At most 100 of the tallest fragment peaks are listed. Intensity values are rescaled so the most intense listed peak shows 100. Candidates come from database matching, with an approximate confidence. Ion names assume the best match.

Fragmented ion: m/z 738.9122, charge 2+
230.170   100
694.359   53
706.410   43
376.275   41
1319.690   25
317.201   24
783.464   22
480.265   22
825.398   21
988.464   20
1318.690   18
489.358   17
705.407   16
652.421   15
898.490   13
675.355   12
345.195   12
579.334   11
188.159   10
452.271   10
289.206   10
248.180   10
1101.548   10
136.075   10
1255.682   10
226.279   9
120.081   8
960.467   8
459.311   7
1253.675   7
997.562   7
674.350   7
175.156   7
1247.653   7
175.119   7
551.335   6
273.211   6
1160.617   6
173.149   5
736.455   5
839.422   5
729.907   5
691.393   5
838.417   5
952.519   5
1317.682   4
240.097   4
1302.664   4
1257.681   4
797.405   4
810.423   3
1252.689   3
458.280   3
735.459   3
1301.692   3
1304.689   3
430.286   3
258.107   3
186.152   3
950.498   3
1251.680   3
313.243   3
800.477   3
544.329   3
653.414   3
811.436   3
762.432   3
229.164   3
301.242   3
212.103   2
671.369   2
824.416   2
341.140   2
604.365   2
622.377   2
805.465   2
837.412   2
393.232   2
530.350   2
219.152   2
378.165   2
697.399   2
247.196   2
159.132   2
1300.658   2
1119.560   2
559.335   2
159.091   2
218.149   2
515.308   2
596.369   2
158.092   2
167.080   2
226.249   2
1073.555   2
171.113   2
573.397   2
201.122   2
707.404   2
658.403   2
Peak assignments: y_1 = 376.275, y_2 = 489.358, y_3 = 652.421, y_4 = 783.464, y_5 = 898.490, y_6 = 997.562, y_7 = 1160.617, b_1 = 317.201, b_2 = 480.265, b_3 = 579.334, b_4 = 694.359, b_5 = 825.398, b_6 = 988.464, b_7 = 1101.548, a_1 = 289.206, a_2 = 452.271, a_3 = 551.335, a_5 = 797.405, a_6 = 960.467, a_7 = 1073.555, p-H2O 2+ = 729.907, int(YVD) = 378.165, immonium Y = 136.075, whole tag = 230.170
Peptide candidates:
#1 (tmt)-SYVDMYLK(tmt)	0.99
Mass error: -0.1 ppm; Share of listed intensity explained: 53%; Bond coverage: 7 of 7; Species: Homo sapiens; Neutral mass: 1475.810 Da

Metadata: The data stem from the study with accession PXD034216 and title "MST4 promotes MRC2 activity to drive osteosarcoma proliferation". The sample was prepared from Homo sapiens. The peptides result from digestion with trypsin. Acquired on Orbitrap Fusion with HCD.